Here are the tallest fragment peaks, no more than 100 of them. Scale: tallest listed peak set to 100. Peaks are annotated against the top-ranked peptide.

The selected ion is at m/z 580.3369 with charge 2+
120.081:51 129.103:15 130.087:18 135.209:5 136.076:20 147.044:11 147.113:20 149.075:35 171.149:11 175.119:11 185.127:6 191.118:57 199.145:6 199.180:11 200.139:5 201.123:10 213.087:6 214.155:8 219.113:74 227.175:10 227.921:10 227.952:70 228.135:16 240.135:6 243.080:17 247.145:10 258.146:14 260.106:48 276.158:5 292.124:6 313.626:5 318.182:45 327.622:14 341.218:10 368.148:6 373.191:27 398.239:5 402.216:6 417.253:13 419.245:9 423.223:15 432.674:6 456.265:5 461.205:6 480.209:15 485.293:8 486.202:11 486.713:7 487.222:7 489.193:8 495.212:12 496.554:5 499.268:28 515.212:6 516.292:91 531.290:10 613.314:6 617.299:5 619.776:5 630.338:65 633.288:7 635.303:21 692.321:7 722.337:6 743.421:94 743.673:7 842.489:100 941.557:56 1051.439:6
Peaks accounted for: y1 +R (175.119), y3 +PF (419.245), y4 +P (516.292), y5 +N (630.338), y6 +L (743.421), y7 +V (842.489), y8 +V (941.557), b2 +AF (219.113), b3 +V (318.182), b4 +V (417.253), y3-17 (402.216), y4-17 (499.268), y5-17 (613.314), a2 (191.118), int. VV-28 (171.149), int. VV (199.145), int. LN-28 (200.139), int. LN (228.135), int. FV (247.145), imm F (120.081)
Candidate: AFVVLNPPFR
Estimated probability: 0.99
Modifications: none
Theoretical neutral mass: 1158.6550 Da
Precursor mass error: +3.7 ppm
Intensity explained: 55%
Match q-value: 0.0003
Precursor neutral mass: 1158.659 Da

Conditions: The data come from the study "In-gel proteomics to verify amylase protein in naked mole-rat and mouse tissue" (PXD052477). Species in the dataset: Mus musculus and Heterocephalus glaber. Conditions of this sample: extract: in-gel tryptic digest. Digestion was done with trypsin. For these measurements the instrument was Orbitrap Exploris 480 and fragmentation was done by HCD.